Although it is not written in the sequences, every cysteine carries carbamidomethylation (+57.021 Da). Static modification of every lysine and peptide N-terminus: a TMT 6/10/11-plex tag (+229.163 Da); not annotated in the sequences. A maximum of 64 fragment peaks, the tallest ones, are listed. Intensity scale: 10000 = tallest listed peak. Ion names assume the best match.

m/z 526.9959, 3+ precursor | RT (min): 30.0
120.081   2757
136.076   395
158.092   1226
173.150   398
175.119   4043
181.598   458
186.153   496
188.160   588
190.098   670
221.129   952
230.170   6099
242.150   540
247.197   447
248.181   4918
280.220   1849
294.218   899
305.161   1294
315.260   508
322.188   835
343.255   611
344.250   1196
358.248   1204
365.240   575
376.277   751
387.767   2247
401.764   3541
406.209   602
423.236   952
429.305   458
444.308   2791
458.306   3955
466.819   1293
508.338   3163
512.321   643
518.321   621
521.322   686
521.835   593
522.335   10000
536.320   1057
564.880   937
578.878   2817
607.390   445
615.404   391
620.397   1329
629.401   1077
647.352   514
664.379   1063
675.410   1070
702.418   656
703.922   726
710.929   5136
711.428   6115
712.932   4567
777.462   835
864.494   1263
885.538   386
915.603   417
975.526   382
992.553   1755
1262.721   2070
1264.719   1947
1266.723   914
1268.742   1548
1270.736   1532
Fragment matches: 175.119 = y1 +R, 322.188 = y2 +F, 423.236 = y3 +T, 536.320 = y4 +L, 664.379 = y5 +Q, 777.462 = y6 +L, 864.494 = y7 +S, 992.553 = y8 +Q, 294.218 = b1^2+ +K, 358.248 = b2^2+ +Q, 401.764 = b3^2+ +S, 915.603 = b4 +L, 458.306 = b4^2+, 522.335 = b5^2+ +Q, 578.878 = b6^2+ +L, 629.401 = b7^2+ +T, 158.092 = y1-NH3, 305.161 = y2-NH3, 406.209 = y3-NH3, 647.352 = y5-NH3, 975.526 = y8-NH3, 620.397 = b7-H2O^2+, 521.322 = parent-NH3^3+, 242.150 = int. LQ, 120.081 = imm F, 230.170 = cleaved tag
ID: KQSLQLTFR, 0.99
Modifications: only the fixed ones | Precursor error: -0.0 ppm | Matched intensity: 48% | Cleavages seen: 8 of 8 | Order not shown by the fragments: none

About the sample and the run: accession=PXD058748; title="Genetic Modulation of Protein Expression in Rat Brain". The sample was prepared from Rattus norvegicus. Conditions of this sample: material: whole brain. Proteins were subjected to digestion with trypsin. Which instrument and fragmentation? Orbitrap Fusion and HCD.